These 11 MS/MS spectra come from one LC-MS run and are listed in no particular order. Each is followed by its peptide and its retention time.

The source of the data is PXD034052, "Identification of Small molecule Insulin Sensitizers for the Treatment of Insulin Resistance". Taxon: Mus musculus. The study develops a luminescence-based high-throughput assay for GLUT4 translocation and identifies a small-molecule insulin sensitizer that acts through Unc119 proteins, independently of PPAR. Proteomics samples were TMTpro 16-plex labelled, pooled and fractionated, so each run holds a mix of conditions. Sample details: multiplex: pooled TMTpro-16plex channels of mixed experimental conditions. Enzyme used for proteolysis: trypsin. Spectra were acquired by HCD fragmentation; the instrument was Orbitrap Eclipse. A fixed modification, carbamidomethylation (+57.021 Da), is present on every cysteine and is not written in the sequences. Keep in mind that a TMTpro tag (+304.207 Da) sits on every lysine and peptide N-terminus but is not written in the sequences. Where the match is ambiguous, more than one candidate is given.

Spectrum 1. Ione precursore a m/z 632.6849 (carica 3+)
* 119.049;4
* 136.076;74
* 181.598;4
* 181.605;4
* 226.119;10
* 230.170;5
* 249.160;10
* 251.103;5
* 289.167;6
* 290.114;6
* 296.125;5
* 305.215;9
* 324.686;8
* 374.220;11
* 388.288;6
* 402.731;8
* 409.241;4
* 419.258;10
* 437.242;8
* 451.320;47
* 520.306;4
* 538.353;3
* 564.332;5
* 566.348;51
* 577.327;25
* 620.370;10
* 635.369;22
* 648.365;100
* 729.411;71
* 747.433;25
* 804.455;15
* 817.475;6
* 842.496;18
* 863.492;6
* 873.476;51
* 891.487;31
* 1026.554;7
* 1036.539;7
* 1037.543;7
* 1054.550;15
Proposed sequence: NTGAVGSYIYDK [99%]
Fragment annotation:
451.32	y1
566.35	y2
729.41	y3
842.50	y4
419.26	b1
520.31	b2
577.33	b3
648.37	b4
747.43	b5
804.46	b6
891.49	b7
1054.55	b8
873.48	b7-H2O
1036.54	b8-H2O
620.37	a4
863.49	a7
1026.55	a8
251.10	internal SY
136.08	immonium Y
305.22	intact tag
1037.54	b8-H2O M+1
tR = 23.7 min

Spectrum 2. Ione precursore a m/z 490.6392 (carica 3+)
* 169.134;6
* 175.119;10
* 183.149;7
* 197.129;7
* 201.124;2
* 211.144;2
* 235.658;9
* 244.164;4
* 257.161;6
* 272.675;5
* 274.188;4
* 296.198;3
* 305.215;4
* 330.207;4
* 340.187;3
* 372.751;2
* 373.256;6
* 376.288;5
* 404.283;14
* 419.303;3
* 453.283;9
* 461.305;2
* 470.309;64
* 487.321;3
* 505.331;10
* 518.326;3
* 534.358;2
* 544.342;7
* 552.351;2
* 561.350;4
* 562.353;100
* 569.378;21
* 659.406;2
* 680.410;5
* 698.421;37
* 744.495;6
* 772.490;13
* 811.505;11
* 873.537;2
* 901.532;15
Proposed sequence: VTGPIEVPVVR [99%]
Fragment annotation:
175.12	y1
274.19	y2
373.26	y3
470.31	y4
235.66	y4^2
569.38	y5
698.42	y6
811.51	y7
404.28	b1
505.33	b2
562.35	b3
659.41	b4
772.49	b5
901.53	b6
257.16	y2-NH3
453.28	y4-NH3
552.35	y5-NH3
680.41	y6-H2O
487.32	b2-H2O
544.34	b3-H2O
376.29	a1
534.36	a3
744.50	a5
873.54	a6
169.13	internal VP-CO
183.15	internal PI-CO
197.13	internal VP
211.14	internal PI
296.20	internal VPV
340.19	internal PIE
305.22	intact tag
tR = 38.9 min

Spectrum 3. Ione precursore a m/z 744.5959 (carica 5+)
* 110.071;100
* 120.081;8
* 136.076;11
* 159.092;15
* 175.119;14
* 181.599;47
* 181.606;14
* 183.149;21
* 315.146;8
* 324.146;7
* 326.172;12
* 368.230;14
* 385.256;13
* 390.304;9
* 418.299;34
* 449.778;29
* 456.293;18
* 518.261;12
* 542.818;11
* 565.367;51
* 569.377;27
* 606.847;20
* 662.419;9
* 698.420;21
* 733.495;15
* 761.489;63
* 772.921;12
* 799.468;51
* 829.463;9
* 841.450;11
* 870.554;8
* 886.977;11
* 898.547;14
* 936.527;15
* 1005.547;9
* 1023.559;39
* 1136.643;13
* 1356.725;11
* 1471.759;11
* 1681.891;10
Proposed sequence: IFPVHWQFGQLDQHPIDGYLSHTELAPLR [99%]
Fragment annotation:
175.12	y1
385.26	y3
456.29	y4
569.38	y5
698.42	y6
799.47	y7
936.53	y8
1023.56	y9
1136.64	y10
1356.73	y12
1471.76	y13
1681.89	y15
841.45	y15^2
418.30	b1
565.37	b2
662.42	b3
761.49	b4
898.55	b5
449.78	b5^2
542.82	b6^2
606.85	b7^2
772.92	b10^2
829.46	b11^2
886.98	b12^2
368.23	y3-NH3
1005.55	y9-H2O
390.30	a1
733.50	a4
870.55	a5
315.15	internal WQ
324.15	internal HW
326.17	internal PID
110.07	immonium H
120.08	immonium F
136.08	immonium Y
159.09	immonium W
tR = 80.7 min

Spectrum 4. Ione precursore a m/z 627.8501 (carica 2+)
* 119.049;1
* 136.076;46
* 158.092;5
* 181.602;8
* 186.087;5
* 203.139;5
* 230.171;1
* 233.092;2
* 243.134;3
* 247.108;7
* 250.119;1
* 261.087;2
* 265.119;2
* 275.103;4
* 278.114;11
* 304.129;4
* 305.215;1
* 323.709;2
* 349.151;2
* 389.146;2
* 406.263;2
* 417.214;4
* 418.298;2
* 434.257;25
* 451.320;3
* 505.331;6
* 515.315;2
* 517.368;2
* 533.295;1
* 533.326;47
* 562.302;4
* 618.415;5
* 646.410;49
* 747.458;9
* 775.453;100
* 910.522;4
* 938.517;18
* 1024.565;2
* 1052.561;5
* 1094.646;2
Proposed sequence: EVLEYNAL [99%]
Fragment annotation:
203.14	y2
434.26	b1
533.33	b2
646.41	b3
775.45	b4
938.52	b5
1052.56	b6
515.32	b2-H2O
406.26	a1
505.33	a2
618.42	a3
747.46	a4
910.52	a5
1024.57	a6
158.09	internal NA-CO
186.09	internal NA
243.13	internal LE
250.12	internal YN-CO
278.11	internal YN
349.15	internal YNA
136.08	immonium Y
305.22	intact tag
tR = 40.6 min

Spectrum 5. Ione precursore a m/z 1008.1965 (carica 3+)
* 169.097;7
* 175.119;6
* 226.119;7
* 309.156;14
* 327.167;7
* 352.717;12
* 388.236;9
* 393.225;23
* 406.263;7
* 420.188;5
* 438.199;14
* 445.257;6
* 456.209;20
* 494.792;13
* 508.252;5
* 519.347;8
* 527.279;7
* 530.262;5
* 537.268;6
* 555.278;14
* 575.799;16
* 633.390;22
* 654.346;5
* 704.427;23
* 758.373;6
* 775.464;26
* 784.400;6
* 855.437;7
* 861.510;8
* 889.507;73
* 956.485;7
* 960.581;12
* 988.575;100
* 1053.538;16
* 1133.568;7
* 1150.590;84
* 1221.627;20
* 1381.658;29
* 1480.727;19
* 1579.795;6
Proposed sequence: TLNAANVPAGTEVVCAPPTAYIDFAR [99%]
Fragment annotation:
175.12	y1
393.23	y3
508.25	y4
784.40	y6
855.44	y7
956.49	y8
1053.54	y9
1150.59	y10
575.80	y10^2
1221.63	y11
1381.66	y12
1480.73	y13
1579.80	y14
406.26	b1
519.35	b2
633.39	b3
704.43	b4
775.46	b5
889.51	b6
988.58	b7
1133.57	y10-NH3
861.51	a6
960.58	a7
169.10	internal PA
226.12	internal PAG
327.17	internal PAGT
456.21	internal PAGTE
530.26	internal PPTAY
555.28	internal PAGTEV
tR = 61.1 min

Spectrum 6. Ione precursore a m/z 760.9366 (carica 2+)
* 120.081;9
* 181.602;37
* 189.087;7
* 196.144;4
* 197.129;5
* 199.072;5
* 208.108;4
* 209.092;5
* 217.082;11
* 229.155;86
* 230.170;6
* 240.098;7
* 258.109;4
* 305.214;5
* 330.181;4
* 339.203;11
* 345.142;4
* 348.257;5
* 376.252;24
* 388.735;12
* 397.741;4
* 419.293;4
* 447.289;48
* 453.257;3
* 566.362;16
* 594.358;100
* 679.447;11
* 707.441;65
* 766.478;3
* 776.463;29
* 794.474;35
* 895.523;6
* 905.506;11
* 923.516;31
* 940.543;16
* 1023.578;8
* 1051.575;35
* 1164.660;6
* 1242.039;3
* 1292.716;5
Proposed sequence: AAFLSEQLQPL [99%]
Fragment annotation:
229.16	y2
376.25	b1
447.29	b2
594.36	b3
707.44	b4
794.47	b5
923.52	b6
1051.58	b7
1164.66	b8
1292.72	b9
339.20	y3-H2O
776.46	b5-H2O
905.51	b6-H2O
348.26	a1
419.29	a2
566.36	a3
679.45	a4
766.48	a5
895.52	a6
1023.58	a7
189.09	internal SE-CO
199.07	internal SE-H2O
217.08	internal SE
240.10	internal EQ-H2O
258.11	internal EQ
345.14	internal SEQ
120.08	immonium F
305.21	intact tag
tR = 63.6 min

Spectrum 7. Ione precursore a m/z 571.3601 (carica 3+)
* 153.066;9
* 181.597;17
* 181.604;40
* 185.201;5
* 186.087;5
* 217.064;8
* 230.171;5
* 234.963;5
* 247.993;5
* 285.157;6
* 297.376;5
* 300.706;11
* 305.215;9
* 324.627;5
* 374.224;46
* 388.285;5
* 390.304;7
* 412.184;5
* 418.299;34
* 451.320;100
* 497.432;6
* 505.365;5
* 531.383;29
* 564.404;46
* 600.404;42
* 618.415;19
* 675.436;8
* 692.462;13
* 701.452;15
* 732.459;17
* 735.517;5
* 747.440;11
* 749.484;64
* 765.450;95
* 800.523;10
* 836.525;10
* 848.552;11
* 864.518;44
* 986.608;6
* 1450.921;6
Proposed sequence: IISM(+15.99)VVGQLK [99%]
Fragment annotation:
451.32	y1
564.40	y2
692.46	y3
749.48	y4
848.55	y5
418.30	b1
531.38	b2
618.42	b3
765.45	b4
864.52	b5
675.44	y3-NH3
732.46	y4-NH3
600.40	b3-H2O
701.45	b4-CH4SO
747.44	b4-H2O
800.52	b5-CH4SO
390.30	a1
836.53	a5
186.09	internal GQ
285.16	internal VGQ
305.22	intact tag
tR = 61.4 min

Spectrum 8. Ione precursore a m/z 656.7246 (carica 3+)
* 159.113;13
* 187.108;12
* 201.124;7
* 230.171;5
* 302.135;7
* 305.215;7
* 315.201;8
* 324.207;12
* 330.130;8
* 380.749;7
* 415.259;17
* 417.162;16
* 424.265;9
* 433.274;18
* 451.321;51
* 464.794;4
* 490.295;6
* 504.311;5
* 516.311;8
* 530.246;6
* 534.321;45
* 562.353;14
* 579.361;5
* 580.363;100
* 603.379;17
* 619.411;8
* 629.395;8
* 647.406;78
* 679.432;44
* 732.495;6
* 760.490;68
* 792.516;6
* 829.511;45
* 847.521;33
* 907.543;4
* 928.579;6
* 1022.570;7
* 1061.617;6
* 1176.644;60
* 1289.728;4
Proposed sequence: QTLLSVDDLVEK [99%]
Fragment annotation:
451.32	y1
580.36	y2
679.43	y3
792.52	y4
907.54	y5
1022.57	y6
433.27	b1
534.32	b2
647.41	b3
760.49	b4
847.52	b5
1061.62	b7
1176.64	b8
1289.73	b9
562.35	y2-H2O
516.31	b2-H2O
629.40	b3-H2O
829.51	b5-H2O
928.58	b6-H2O
619.41	a3
732.50	a4
159.11	internal SV-CO
187.11	internal SV
201.12	internal LS
302.14	internal SVD
330.13	internal VDD
417.16	internal SVDD
305.22	intact tag
tR = 55.4 min

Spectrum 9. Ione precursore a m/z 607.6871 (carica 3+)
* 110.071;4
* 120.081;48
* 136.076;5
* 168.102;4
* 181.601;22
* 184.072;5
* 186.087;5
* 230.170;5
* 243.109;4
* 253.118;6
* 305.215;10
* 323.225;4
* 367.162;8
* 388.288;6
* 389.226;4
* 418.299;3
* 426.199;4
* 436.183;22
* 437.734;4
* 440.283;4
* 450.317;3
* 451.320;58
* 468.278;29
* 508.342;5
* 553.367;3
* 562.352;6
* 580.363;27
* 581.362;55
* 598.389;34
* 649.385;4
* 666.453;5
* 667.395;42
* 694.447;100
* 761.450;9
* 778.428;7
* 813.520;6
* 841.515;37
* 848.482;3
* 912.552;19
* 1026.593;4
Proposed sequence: YLLFANQSEK [99%]
Fragment annotation:
451.32	y1
580.36	y2
667.40	y3
468.28	b1
581.36	b2
694.45	b3
841.52	b4
912.55	b5
1026.59	b6
562.35	y2-H2O
649.39	y3-H2O
778.43	y4-NH3
389.23	y4-H2O^2
440.28	a1
553.37	a2
666.45	a3
813.52	a4
186.09	internal AN
243.11	internal NQ
120.08	immonium F
136.08	immonium Y
305.22	intact tag
tR = 41.7 min

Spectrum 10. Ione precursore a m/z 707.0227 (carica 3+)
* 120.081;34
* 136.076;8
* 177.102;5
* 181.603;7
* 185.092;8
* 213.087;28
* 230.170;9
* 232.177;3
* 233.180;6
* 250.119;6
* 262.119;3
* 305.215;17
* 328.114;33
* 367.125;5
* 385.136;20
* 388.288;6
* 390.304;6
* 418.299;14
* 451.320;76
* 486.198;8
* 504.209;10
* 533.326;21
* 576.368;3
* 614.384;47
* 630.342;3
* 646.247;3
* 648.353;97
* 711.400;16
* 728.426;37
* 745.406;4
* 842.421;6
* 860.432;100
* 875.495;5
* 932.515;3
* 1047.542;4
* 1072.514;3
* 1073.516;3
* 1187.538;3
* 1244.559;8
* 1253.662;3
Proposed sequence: LDDPDPDDGFNYK [99%]
Fragment annotation:
451.32	y1
614.38	y2
728.43	y3
875.50	y4
932.52	y5
1047.54	y6
418.30	b1
533.33	b2
648.35	b3
745.41	b4
860.43	b5
1072.51	b7
1187.54	b8
1244.56	b9
711.40	y3-NH3
630.34	b3-H2O
842.42	b5-H2O
390.30	a1
185.09	internal DP-CO
213.09	internal DP
262.12	internal FN
328.11	internal DDP
385.14	internal PDDG
646.25	internal PDDGFN
120.08	immonium F
136.08	immonium Y
305.22	intact tag
1073.52	b7 M+1
tR = 31.0 min

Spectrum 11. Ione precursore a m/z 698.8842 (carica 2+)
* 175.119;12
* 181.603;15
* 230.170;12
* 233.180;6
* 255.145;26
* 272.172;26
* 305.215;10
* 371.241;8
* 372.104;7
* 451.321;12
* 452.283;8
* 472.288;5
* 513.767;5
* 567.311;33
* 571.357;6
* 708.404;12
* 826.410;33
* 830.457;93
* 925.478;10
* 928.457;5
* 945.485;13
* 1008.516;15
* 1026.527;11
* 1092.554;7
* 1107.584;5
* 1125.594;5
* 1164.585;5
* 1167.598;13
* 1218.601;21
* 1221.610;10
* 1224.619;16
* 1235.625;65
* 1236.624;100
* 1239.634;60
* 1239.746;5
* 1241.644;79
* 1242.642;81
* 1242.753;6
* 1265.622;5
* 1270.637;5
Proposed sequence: FDMQVTVPR [99%]
Fragment annotation:
175.12	y1
272.17	y2
371.24	y3
472.29	y4
571.36	y5
830.46	y7
945.49	y8
452.28	b1
567.31	b2
826.41	b4
925.48	b5
1026.53	b6
1125.59	b7
255.15	y2-NH3
928.46	y8-NH3
1008.52	b6-H2O
1107.58	b7-H2O
305.22	intact tag
tR = 34.4 min